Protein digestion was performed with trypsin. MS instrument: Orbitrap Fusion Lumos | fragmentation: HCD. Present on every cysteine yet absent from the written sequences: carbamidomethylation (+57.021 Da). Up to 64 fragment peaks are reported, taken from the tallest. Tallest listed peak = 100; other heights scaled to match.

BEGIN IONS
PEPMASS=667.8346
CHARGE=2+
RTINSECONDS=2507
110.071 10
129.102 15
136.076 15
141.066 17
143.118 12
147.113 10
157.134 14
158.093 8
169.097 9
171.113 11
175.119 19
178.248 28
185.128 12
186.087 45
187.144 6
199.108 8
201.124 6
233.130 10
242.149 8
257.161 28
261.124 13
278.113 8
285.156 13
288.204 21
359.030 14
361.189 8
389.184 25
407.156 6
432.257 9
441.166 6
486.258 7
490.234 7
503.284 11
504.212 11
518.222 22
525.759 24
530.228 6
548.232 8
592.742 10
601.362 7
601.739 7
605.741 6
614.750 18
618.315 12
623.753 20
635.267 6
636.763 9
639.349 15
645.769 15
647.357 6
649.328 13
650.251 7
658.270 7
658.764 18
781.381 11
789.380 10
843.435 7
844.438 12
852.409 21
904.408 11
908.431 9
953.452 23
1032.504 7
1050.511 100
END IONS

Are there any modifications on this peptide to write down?
Negative.

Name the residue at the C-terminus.
K, that is, lysine.

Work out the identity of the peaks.
147.11 → y1
503.28 → y4
618.32 → y5
781.38 → y6
852.41 → y7
953.45 → y8
1050.51 → y9
525.76 → y9(2+)
186.09 → b3
285.16 → b4
129.10 → y1-H2O
486.26 → y4-NH3
1032.50 → y9-H2O
158.09 → a3
257.16 → a4
407.16 → int. YDQ
548.23 → int. PTAYD
136.08 → imm Y

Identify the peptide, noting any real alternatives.
1. GGAVPTAYDQIDK - 99%